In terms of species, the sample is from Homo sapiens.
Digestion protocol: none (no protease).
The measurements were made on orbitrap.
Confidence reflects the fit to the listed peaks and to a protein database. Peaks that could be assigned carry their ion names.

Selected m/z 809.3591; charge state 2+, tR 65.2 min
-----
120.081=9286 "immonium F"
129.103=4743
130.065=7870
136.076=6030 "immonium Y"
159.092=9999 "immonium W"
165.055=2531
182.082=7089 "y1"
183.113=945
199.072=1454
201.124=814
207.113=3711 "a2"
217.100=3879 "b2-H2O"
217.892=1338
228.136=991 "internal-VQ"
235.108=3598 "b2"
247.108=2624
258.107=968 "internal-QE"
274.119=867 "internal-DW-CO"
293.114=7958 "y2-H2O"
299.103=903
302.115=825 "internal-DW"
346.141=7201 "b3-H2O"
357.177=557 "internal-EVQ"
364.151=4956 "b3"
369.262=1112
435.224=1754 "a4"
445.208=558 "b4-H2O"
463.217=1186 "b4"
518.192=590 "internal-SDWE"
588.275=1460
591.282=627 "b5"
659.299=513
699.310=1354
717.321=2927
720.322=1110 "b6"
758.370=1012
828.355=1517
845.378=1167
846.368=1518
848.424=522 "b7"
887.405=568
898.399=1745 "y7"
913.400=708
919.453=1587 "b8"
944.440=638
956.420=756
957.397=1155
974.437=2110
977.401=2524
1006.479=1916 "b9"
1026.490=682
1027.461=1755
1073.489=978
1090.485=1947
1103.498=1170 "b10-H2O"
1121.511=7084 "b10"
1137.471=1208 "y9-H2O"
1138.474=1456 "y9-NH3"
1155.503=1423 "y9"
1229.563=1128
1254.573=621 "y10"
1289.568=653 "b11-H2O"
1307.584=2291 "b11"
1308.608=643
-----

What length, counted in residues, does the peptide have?
13 amino acid residues.

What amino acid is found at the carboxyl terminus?
Y (tyrosine).

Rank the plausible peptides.
  FSEVQEKASDWEY (near certain, 99%)

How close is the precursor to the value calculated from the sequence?
Expected m/z 809.3570; deviation +2.6 ppm.